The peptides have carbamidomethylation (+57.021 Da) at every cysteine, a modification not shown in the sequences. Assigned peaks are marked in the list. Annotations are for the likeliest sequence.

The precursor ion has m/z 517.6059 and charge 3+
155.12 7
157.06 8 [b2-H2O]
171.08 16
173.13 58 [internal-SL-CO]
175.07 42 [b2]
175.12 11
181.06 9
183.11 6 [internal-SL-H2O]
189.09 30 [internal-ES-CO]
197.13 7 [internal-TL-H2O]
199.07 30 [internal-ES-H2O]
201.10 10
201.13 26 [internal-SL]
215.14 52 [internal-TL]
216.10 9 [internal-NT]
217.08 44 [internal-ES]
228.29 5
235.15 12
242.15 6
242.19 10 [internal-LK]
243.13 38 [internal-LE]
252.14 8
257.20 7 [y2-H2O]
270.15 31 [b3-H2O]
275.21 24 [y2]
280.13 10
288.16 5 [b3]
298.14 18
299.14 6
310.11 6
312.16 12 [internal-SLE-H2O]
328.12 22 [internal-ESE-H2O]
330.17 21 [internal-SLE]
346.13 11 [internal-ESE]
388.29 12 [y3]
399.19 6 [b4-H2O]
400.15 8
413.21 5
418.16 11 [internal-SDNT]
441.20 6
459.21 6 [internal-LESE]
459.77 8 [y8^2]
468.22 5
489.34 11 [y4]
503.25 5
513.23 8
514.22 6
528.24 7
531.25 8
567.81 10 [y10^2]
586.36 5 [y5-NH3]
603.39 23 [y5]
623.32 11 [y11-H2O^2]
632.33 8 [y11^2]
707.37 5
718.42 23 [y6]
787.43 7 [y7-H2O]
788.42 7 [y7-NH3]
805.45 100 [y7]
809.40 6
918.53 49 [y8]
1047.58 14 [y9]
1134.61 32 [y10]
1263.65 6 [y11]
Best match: SSLESELSDNTLKK
Conf.: very strong
Mods: none
Monoisotopic mass: 1549.7835 Da
Mass error: +7.9 ppm
Matched intensity: 81%
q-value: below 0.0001
Source protein: Vitelline membrane protein P90 (vmp90, R4I4E8)
Protein positions: 333-346
Precursor neutral mass: 1549.796 Da

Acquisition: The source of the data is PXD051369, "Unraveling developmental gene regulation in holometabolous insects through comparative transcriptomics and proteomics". Organism: Bombyx mori. Recorded for this sample: material: whole animal; time: egg, freshly laid (white); stage: egg. enzyme=trypsin. MS/MS on Orbitrap Exploris 480, fragmentation by HCD.